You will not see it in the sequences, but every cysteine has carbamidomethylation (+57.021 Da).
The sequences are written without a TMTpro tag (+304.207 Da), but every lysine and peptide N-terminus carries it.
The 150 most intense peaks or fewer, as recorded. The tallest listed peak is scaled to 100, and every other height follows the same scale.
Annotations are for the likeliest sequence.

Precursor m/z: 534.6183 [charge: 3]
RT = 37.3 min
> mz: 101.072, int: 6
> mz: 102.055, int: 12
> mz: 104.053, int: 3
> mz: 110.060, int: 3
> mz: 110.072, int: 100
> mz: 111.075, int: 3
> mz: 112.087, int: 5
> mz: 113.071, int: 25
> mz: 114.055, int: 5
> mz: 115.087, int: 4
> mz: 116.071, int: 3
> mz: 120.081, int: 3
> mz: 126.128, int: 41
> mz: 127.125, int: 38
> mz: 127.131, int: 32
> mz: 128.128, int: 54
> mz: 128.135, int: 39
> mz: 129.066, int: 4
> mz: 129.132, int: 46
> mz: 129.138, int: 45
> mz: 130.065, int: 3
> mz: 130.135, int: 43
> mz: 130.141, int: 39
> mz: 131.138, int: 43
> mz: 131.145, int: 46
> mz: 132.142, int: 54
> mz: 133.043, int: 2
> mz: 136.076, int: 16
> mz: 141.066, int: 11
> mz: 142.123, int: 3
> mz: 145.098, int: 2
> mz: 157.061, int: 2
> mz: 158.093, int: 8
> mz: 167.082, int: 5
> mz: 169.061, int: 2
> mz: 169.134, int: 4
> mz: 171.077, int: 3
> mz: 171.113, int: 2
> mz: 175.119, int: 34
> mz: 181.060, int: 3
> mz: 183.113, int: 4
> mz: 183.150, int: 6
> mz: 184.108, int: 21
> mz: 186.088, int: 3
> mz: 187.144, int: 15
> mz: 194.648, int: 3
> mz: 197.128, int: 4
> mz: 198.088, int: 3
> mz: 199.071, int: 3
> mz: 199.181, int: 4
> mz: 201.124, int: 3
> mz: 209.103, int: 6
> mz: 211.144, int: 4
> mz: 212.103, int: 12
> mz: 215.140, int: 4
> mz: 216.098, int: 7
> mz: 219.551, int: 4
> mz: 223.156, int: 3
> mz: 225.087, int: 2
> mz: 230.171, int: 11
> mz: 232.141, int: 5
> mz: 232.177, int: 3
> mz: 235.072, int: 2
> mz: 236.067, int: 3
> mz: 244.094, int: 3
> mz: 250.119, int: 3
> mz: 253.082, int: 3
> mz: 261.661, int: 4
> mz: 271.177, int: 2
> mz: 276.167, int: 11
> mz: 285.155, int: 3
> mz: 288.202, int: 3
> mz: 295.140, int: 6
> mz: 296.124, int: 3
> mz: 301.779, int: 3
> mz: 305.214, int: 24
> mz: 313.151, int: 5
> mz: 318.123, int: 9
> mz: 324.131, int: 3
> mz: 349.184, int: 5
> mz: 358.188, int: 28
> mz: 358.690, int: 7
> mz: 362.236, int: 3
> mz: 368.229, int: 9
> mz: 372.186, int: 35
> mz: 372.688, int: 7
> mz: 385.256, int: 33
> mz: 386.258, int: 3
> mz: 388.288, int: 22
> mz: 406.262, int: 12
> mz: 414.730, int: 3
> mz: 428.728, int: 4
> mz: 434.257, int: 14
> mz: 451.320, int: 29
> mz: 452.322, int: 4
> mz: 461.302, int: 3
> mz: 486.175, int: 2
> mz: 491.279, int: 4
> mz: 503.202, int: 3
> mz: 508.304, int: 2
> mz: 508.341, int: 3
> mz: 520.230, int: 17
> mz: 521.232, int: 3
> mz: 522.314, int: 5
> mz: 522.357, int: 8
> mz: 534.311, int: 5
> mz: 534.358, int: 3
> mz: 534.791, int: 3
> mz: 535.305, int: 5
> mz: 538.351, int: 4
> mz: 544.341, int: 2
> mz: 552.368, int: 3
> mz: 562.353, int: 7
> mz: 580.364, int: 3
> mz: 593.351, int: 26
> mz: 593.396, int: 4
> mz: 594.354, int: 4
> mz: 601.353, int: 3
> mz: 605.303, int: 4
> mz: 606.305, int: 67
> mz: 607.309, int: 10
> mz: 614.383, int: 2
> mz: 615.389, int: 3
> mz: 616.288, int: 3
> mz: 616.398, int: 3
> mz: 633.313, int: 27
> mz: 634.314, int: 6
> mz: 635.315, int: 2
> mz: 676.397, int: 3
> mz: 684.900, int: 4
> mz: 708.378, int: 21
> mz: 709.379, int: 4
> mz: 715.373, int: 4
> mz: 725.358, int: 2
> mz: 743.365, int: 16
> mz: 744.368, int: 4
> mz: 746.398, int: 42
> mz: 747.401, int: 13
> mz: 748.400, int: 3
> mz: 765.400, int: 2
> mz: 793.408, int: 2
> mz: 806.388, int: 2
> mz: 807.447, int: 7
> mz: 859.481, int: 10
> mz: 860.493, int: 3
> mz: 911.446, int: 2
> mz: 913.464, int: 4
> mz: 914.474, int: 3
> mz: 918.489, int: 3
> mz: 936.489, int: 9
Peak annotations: 175.119 [y1], 520.230 [y4], 633.313 [y5], 746.398 [y6], 859.481 [y7], 434.257 [b1], 491.279 [b2], 606.305 [b3], 743.365 [b4], 372.186 [b4^2+], 428.728 [b5^2+], 158.093 [y1-NH3], 318.123 [y2-NH3], 503.202 [y4-NH3], 616.288 [y5-NH3], 725.358 [b4-H2O], 406.262 [a1], 715.373 [a4], 171.113 [IG internal], 186.088 [GQ internal], 101.072 [imm(Q)], 102.055 [imm(E)], 110.072 [imm(H)], 112.087 [imm(R-NH3)], 133.043 [imm(C(cam))], 305.214 [cleaved tag], 126.128 [reporter ion], 127.125 [reporter ion], 127.131 [reporter ion], 128.128 [reporter ion], 128.135 [reporter ion], 129.132 [reporter ion], 129.138 [reporter ion], 130.135 [reporter ion], 130.141 [reporter ion], 131.138 [reporter ion], 131.145 [reporter ion], 132.142 [reporter ion], 111.075 [imm(H) isotope], 372.688 [b4^2+ isotope], 521.232 [y4 isotope], 607.309 [b3 isotope], 634.314 [y5 isotope], 635.315 [y5 2nd isotope], 744.368 [b4 isotope], 747.401 [y6 isotope], 748.400 [y6 2nd isotope]
Putative peptide: EGDHIIIGQCR
ID confidence: tentative, 50%
Runners-up: EGDHLIIGQCR (tentative, 50%)
I/L variants: identical fragment masses.
Measured neutral mass: 1600.833 Da

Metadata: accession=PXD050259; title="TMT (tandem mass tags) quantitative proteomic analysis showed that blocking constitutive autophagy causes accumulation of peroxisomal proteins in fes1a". Sample: Arabidopsis thaliana. The sample: material: seedlings; medium: MS solid medium. Enzyme used for proteolysis: trypsin. Fragmentation: HCD; instrument: Q Exactive HF.